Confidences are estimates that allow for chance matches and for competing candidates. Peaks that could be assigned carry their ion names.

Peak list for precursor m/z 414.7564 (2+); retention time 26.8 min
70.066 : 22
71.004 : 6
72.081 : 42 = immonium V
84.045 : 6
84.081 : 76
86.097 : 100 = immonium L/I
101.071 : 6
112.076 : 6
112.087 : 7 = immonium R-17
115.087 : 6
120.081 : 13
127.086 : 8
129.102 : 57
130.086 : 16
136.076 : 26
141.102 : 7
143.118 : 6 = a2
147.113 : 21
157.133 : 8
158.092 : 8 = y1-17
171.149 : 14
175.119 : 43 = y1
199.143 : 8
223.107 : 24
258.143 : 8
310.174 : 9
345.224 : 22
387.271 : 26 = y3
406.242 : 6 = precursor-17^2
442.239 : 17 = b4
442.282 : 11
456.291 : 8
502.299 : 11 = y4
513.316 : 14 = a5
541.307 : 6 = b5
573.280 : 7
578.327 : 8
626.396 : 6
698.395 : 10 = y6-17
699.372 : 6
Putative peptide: IGRN(+0.98)VLR
Estimated probability: 0.98
Runners-up: none found
Mods: deamidation on N4
Formula: C35H65N13O10
Precursor mass error: +0.6 ppm
Bond coverage: 4 of 6
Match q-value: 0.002
Stretches of unproven order: I1-R3

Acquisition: The protein sample was treated with trypsin for digestion. The peptide ions were fragmented by HCD; the mass spectrometer was Q Exactive Plus.